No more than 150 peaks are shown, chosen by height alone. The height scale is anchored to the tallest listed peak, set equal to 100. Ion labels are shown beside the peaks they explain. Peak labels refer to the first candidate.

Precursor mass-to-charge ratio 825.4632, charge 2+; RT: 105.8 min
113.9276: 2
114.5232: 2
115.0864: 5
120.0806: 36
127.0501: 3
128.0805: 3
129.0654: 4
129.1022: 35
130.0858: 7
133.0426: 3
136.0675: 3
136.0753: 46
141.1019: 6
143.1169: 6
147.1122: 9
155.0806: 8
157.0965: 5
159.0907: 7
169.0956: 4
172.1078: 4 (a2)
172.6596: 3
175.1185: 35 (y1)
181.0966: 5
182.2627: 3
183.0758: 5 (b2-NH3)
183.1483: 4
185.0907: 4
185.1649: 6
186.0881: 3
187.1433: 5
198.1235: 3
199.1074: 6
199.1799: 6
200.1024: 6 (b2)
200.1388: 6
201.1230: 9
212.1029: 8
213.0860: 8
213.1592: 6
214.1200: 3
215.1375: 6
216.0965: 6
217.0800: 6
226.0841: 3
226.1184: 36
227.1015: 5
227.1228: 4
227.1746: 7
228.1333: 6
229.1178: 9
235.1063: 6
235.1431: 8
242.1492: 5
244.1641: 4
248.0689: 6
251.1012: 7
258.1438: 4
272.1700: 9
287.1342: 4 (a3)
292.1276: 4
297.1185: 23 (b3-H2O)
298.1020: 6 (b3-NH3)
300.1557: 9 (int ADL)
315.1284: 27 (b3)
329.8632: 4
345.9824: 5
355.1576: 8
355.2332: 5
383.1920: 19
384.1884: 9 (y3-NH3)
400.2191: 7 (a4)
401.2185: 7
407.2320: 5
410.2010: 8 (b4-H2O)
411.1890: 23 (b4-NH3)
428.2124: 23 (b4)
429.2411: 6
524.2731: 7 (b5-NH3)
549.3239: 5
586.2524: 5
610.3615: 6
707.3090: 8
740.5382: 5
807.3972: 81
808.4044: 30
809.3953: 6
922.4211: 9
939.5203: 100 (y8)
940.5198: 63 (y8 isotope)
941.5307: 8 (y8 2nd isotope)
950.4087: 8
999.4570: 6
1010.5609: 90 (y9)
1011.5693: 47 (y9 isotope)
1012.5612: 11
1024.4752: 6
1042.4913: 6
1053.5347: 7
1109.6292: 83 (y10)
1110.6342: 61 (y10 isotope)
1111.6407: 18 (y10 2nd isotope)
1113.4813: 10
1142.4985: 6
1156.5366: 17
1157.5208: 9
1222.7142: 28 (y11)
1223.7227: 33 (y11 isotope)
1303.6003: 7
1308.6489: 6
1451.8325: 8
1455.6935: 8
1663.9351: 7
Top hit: QADLIVAPLTINPER (prob. 99%)
Mods: none
Elemental formula: C73H124N20O23
Calculated mass: 1648.9148 Da
Precursor mass error: -1.8 ppm
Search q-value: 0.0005
From protein: Glutamate [NMDA] receptor subunit 1 (MEDL_30879, A0A8S3S720)
Taxon: Mytilus edulis
Measured neutral mass: 1648.912 Da
Stretches of unproven order: Q1-A2, P8-E14

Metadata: The sample was obtained from Mytilus edulis. Conditions of this sample: material: digestive gland mitochondria; extract: phosphoprotein enrichment; treatment: hypoxia-reoxygenation (10 min anoxia, 15 min reoxygenation). Digestion: trypsin. Measured on Q Exactive.